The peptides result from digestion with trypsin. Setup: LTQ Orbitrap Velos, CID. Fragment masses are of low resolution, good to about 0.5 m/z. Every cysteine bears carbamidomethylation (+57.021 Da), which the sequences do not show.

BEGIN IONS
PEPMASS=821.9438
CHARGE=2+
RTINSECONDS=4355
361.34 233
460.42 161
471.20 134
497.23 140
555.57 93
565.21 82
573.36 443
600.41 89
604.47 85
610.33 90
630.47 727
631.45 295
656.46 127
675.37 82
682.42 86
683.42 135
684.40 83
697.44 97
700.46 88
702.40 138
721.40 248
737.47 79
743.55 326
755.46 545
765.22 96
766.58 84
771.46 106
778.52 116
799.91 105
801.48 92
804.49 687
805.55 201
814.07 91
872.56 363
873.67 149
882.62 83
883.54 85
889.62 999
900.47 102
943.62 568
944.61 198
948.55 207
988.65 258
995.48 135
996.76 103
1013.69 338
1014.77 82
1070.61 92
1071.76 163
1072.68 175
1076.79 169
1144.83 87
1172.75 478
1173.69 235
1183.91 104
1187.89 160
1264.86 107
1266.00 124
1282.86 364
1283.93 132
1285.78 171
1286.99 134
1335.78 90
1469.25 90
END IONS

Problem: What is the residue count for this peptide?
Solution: A total of 16 residues.

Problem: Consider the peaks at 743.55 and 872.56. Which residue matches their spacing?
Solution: The residue mass of glutamate (E) is 129.04, which matches the gap of 129.01.

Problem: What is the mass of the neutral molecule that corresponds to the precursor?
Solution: Result 1641.873 Da; calc: (m/z − 1.00728) × 2.

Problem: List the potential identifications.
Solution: ANTALTQAEIGLVGER
How sure: almost certain, 99%

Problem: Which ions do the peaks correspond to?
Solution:
  361.34 y3
  460.42 y4
  573.36 y5
  630.47 y6
  631.45 y6 iso1
  682.42 b7-H2O
  683.42 b7-NH3
  700.46 b7
  743.55 y7
  771.46 b8
  872.56 y8
  873.67 y8 iso1
  882.62 b9-H2O
  883.54 b9-NH3
  900.47 b9
  943.62 y9
  944.61 y9 iso1
  1013.69 b10
  1014.77 b10 iso1
  1070.61 b11
  1071.76 y10
  1172.75 y11
  1173.69 y11 iso1
  1264.86 b13-H2O
  1282.86 b13
  1283.93 b13 iso1
  1285.78 y12